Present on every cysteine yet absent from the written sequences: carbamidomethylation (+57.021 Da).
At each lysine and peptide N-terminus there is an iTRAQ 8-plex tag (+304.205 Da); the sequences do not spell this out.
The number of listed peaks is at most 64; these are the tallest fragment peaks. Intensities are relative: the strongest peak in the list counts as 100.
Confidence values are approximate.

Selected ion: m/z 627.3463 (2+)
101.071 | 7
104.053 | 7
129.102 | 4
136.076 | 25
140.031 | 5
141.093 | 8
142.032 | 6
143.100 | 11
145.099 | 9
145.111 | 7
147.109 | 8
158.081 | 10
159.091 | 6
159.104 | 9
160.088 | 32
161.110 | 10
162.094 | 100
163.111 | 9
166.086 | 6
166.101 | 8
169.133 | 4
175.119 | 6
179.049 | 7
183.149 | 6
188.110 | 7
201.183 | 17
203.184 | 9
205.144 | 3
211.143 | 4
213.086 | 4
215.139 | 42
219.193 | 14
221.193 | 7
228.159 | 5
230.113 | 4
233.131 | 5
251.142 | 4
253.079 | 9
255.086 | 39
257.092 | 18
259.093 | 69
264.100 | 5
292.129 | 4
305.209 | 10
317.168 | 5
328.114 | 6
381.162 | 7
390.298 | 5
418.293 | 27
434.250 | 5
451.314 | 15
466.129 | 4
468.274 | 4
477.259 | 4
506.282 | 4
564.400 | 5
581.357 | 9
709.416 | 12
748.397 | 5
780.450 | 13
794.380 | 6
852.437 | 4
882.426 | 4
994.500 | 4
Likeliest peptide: IYQAMQPV
Confidence: 0.90
Monoisotopic mass: 1252.6792 Da; Explained intensity: 21%
Fragment annotation: 215.139 y2, 418.293 b1, 581.357 b2, 709.416 b3, 780.450 b4, 390.298 a1, 101.071 imm. Q, 104.053 imm. M, 136.076 imm. Y, 305.209 intact tag

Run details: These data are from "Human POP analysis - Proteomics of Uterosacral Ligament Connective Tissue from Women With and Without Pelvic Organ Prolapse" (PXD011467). Taxonomy: Homo sapiens. Experimental condition: material: uterosacral ligament connective tissue. Digested with trypsin. Spectra were acquired on Q Exactive.